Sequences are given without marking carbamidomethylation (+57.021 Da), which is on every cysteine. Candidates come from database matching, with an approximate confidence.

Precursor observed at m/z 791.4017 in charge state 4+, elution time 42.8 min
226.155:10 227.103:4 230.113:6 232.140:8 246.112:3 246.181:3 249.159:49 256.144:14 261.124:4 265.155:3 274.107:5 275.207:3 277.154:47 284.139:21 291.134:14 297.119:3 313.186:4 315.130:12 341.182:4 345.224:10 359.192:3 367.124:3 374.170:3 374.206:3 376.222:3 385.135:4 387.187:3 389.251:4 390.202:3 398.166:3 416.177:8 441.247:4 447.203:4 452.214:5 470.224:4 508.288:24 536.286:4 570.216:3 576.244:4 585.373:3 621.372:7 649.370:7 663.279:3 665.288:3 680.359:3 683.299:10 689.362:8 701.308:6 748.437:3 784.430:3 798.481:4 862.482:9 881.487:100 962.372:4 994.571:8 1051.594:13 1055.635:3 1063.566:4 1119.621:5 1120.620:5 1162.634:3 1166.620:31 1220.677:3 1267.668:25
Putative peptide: AVMPYEDGFIGVFRGEQTNGIPYIYLGR, probability 0.90
Modified residues: none | Elemental formula: C146H216N36O41S | Calculated mass: 3161.5644 Da | Explained intensity: 39% | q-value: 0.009 | From protein: Beta-1,4-mannooligosaccharide phosphorylase (RIL182_01100, C7G6G1) | Position in protein: 52-79
Peaks accounted for: 232.140 y2; 284.139 b3-18; 297.119 int GEQ-18; 315.130 int GEQ; 345.224 y3; 374.206 int IPY; 416.177 int GEQT; 441.247 y7(2+); 508.288 y4; 621.372 y5; 689.362 y12-17(2+); 784.430 y6; 881.487 y7; 994.571 y8; 1051.594 y9

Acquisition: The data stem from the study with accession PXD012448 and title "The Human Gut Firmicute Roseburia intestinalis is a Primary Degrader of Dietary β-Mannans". Sample origin: Roseburia intestinalis L1-82. Sample details: strain: L1-82; genome: PRJNA30005; medium: YCFA with 0.5% acetylated galactoglucomannan; time: mid-exponential phase. Protein cleavage by trypsin. Acquisition details: instrument Q Exactive, fragmentation HCD.